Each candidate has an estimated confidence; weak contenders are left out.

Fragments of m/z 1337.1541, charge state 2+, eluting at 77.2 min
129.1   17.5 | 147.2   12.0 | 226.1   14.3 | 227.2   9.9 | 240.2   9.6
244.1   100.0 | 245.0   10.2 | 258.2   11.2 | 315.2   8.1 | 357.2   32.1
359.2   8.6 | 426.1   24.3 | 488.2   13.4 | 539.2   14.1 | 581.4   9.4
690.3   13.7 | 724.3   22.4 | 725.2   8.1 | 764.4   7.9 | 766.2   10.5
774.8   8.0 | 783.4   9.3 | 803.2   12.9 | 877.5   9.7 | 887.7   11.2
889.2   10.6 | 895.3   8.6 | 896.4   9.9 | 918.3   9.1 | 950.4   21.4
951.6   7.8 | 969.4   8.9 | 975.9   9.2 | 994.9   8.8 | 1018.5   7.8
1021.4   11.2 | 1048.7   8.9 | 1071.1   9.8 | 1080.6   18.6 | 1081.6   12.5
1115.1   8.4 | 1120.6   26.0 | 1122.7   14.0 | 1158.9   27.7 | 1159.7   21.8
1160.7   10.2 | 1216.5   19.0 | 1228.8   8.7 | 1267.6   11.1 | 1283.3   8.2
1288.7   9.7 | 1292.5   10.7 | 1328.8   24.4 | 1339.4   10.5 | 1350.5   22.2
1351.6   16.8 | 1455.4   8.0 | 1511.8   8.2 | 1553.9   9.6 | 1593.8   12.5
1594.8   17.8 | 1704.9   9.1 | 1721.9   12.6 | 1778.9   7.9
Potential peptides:
* EKVPEAQIGQPNDFGLFLSDEDPK: 0.99
Modifications: none; Chemical formula: C119H181N29O41; Theoretical neutral mass: 2672.2970 Da; Precursor error: -1.2 ppm; Backbone bonds with an ion: 13 of 23; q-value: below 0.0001; Residues whose order the peaks leave open: E1-K2, P4-I8, P11-D13, G15-L16, F17-L18, S19-D20
Fragment assignments: y1-H2O = 129.1 | y1 = 147.2 | y2-H2O = 226.1 | b2-H2O = 240.2 | y2 = 244.1 | b2 = 258.2 | b3 = 357.2 | y3 = 359.2 | y4 = 488.2 | y6 = 690.3 | b7-H2O = 764.4 | b8-H2O = 877.5 | y8 = 950.4 | y8 M+1 = 951.6 | b10 = 1080.6 | b10 M+1 = 1081.6 | y10 = 1120.6 | y11 = 1267.6 | b14 = 1553.9 | y14 = 1593.8 | y15 = 1721.9 | y16 = 1778.9

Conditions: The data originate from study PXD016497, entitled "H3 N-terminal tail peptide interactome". In terms of species, the sample is from Xenopus laevis. The sample: material: egg extract; extract: biotinylated H3.3 N-terminal tail peptide pull-down, streptavidin beads. Digestion: trypsin. Which instrument and fragmentation? Orbitrap Fusion and HCD. Fragment m/z values are accurate only to about 0.5.